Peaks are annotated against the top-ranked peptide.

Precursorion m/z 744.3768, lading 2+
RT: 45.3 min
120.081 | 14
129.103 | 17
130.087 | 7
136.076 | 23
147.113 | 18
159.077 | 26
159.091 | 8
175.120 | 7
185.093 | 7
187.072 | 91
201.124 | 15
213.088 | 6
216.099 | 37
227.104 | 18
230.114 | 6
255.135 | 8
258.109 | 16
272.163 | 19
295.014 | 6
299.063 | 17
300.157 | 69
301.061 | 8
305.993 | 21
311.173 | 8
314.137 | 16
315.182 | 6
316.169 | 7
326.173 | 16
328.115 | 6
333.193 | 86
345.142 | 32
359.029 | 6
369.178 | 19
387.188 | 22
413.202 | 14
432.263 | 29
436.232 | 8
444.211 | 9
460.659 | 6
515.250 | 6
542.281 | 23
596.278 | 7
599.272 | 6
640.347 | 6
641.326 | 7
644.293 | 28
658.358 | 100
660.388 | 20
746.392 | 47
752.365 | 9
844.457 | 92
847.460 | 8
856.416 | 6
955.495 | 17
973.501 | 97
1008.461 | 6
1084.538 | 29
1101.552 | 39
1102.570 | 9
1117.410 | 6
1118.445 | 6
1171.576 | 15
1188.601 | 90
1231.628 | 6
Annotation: {"y1-H2O": 129.103, "y1-NH3": 130.087, "y1": 147.113, "a2": 159.077, "imm(W)": 159.091, "internal SP": 185.093, "b2": 187.072, "internal LS": 201.124, "internal SQ": 216.099, "internal PE": 227.104, "internal QE-CO": 230.114, "internal QE": 258.109, "a3": 272.163, "b3": 300.157, "internal SPE": 314.137, "y2-H2O": 315.182, "y2-NH3": 316.169, "internal PEV": 326.173, "y2": 333.193, "internal SQE": 345.142, "b4-H2O": 369.178, "b4": 387.188, "internal EVSP": 413.202, "y3": 432.263, "internal SQEV": 444.211, "b5": 515.250, "y9-H2O 2+": 542.281, "y5-H2O": 640.347, "y5-NH3": 641.326, "b6": 644.293, "y5": 658.358, "y7": 844.457, "y8-H2O": 955.495, "y8": 973.501, "y9-NH3": 1084.538, "y9": 1101.552, "y10-NH3": 1171.576, "y10": 1188.601}
Match: DALSQEVSPEVWK 0.99
Modified residues: none | Elemental formula: C66H102N16O23 | Theoretical neutral mass: 1486.7304 Da | Precursor mass error: +5.8 ppm | Matched intensity: 81%

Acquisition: Source organism: Homo sapiens. Ions fragmented via HCD.